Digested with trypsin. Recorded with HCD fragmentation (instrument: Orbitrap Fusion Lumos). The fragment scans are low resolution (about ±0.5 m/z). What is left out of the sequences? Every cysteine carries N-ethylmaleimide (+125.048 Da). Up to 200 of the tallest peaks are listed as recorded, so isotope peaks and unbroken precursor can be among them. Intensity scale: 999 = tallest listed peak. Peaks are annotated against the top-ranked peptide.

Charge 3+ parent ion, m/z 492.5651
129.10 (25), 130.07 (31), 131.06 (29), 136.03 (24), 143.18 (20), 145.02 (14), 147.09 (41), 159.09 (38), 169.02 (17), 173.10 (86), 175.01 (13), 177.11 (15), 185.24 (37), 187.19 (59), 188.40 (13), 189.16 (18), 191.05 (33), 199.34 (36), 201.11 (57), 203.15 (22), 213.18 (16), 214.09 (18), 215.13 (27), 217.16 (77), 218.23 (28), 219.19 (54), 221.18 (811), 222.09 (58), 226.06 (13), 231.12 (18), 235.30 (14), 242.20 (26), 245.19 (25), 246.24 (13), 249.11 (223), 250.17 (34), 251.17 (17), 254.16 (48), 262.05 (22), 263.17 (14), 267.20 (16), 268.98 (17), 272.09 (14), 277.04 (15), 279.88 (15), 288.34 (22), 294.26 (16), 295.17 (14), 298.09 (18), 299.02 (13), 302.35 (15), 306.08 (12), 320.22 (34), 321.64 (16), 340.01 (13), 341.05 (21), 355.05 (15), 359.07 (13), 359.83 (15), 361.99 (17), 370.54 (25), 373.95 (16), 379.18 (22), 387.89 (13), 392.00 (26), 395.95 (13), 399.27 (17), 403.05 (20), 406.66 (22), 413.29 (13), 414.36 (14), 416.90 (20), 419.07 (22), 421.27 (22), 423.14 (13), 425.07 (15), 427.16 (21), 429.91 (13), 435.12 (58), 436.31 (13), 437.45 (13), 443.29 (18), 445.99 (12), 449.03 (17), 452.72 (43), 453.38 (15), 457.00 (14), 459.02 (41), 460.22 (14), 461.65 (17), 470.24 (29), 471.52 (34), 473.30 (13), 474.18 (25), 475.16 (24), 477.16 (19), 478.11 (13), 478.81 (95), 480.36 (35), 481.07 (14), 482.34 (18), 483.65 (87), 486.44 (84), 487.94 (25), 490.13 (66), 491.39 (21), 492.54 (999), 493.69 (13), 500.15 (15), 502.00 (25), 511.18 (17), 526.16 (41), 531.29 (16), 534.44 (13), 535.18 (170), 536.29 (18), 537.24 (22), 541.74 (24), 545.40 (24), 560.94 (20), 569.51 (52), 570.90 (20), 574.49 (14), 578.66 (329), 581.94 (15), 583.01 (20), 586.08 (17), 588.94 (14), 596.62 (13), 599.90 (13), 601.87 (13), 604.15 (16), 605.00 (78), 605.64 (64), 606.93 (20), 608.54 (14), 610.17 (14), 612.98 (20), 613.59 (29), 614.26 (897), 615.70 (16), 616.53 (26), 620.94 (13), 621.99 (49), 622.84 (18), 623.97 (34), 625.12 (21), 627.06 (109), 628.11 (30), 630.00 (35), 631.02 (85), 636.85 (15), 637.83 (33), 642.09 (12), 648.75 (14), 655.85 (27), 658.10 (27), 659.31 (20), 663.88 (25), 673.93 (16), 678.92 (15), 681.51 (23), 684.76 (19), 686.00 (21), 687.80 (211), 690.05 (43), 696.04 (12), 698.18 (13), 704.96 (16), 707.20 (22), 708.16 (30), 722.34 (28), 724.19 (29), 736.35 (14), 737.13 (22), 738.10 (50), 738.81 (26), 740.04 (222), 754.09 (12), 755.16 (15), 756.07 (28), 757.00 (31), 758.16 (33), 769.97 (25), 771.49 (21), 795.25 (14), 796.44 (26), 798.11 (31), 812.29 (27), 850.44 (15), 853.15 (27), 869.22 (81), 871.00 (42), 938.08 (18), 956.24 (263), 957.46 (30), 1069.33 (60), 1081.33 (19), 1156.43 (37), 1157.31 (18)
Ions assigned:
  262.05 y2 +DK
  490.13 y3 +C
  627.06 y4 +H
  740.04 y5 +L
  869.22 y6 +E
  956.24 y7 +S
  478.81 y7 2+
  1069.33 y8 +L
  535.18 y8 2+
  1156.43 y9 +S
  578.66 y9 2+
  614.26 y10 2+ +A
  687.80 y11 2+ +F
  249.11 b2 +TF
  486.44 prec-H2O 3+
  628.11 y4 isotope
  1157.31 y9 isotope
Shortlist:
* TFASLSELHCDK - 99%
Modifications: only the fixed ones; Formula: C64H98N16O22S; Calculated mass: 1474.6762 Da; Precursor mass error: -1.9 ppm; Intensity explained: 32%; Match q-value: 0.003; Residues whose order the peaks leave open: D11-K12